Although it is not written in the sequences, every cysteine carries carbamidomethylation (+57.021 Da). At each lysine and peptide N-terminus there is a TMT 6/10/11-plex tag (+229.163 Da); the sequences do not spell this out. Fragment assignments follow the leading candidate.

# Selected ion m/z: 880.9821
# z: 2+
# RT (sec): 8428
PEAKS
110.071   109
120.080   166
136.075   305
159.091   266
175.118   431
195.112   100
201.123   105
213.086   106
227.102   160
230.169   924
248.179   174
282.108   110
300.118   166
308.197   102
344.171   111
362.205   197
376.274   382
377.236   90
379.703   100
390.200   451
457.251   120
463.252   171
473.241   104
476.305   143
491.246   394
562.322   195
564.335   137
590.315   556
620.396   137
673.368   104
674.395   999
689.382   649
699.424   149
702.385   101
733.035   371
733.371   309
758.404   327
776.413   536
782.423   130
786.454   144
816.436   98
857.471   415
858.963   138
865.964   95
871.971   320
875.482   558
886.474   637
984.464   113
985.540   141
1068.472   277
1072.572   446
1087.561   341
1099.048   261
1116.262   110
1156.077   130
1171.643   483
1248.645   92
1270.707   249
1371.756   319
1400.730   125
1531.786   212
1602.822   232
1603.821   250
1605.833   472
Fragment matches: 159.091: Imm-W | 175.118: y1 | 201.123: int. TV | 213.086: int. PD | 230.169: tag ion | 282.108: int. PDS-18 | 300.118: int. PDS | 344.171: y2-17 | 362.205: a1 | 390.200: b1 | 457.251: y3-17 | 463.252: a2 | 491.246: b2 | 562.322: a3 | 590.315: b3 | 674.395: y5 | 689.382: b4 | 758.404: b5-18 | 776.413: b5 | 857.471: b6-18 | 871.971: p-18(2+) | 875.482: b6 | 886.474: y7 | 985.540: y8 | 1072.572: y9 | 1087.561: b8 | 1171.643: y10 | 1270.707: y11 | 1371.756: y12
Shortlist:
1) CTVVSVPDSLLWR [99%]
Modifications: only the fixed ones | Elemental formula: C76[13C]4H130N19[15N]O22S | Theoretical neutral mass: 1759.9494 Da | Error: +0.2 ppm | Matched intensity: 64% | Cleavages seen: 8 of 12 | From protein: BTB domain-containing protein (KCTD12, A0ABI7WJX0) | Position in protein: 50-62 | Order not fixed by the main ion series: P7-D8, S9-W12

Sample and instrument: The biological source of the sample is Felis catus. Protease: trypsin. Note that the instrument was Orbitrap Fusion Lumos.